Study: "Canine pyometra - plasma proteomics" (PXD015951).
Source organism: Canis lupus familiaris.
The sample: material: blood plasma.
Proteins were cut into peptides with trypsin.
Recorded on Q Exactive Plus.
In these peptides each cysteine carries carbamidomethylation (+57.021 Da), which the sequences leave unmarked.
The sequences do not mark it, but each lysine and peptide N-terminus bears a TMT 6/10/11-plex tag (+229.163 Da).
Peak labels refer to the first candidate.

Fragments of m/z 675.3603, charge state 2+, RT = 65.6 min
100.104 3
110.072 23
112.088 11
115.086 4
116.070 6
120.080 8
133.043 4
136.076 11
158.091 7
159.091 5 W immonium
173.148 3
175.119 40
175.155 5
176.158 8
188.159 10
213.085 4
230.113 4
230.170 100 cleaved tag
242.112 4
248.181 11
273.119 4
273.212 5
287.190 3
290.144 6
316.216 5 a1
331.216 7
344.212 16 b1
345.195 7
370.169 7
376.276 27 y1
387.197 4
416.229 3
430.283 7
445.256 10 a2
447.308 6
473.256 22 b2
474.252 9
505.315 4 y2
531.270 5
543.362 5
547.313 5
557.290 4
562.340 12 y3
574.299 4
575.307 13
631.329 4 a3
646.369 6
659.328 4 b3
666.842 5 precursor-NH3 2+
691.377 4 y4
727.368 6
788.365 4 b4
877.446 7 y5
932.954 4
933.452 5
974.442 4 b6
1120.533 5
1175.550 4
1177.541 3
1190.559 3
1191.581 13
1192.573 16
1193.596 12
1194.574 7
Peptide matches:
- NEWEGEK - 0.99
Modifications: only the fixed ones
Elemental formula: C54[13C]8H94N12[15N]2O19
Monoisotopic mass: 1348.7029 Da
Precursor error: +2.3 ppm
Explained intensity: 39%
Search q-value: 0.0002
Neutral mass: 1348.706 Da